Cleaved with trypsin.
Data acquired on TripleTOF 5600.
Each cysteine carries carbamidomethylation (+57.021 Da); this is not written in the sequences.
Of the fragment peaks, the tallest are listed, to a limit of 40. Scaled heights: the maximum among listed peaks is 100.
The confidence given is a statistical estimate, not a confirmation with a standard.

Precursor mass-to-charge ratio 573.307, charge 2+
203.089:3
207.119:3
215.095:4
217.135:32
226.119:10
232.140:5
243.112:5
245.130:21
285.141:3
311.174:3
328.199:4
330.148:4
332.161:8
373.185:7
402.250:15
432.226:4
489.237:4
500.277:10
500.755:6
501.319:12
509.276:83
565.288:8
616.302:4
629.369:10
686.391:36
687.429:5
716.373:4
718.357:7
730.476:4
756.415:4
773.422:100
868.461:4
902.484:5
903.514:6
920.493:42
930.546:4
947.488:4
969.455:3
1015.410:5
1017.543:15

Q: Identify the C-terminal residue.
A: Arginine, written R.

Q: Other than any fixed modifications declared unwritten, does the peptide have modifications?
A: None.

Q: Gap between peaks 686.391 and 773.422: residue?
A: The residue matching the gap of 87.031 is serine (S), residue mass 87.032.

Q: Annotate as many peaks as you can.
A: [(773.422, "y8"), (509.276, "y10²⁺"), (920.493, "y9"), (686.391, "y7"), (217.135, "int PF-CO"), (245.130, "int PF"), (1017.543, "y10"), (629.369, "y6"), (226.119, "b3"), (332.161, "int PFS"), (373.185, "b4"), (232.140, "y2"), (902.484, "y9-H2O"), (328.199, "y3-NH3")]

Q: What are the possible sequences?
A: GAPFSGQVGLGR
Reliability: 99%

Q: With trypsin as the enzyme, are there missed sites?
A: No missed cleavages.

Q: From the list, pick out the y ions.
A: y2, y6, y7, y8, y9 and y10.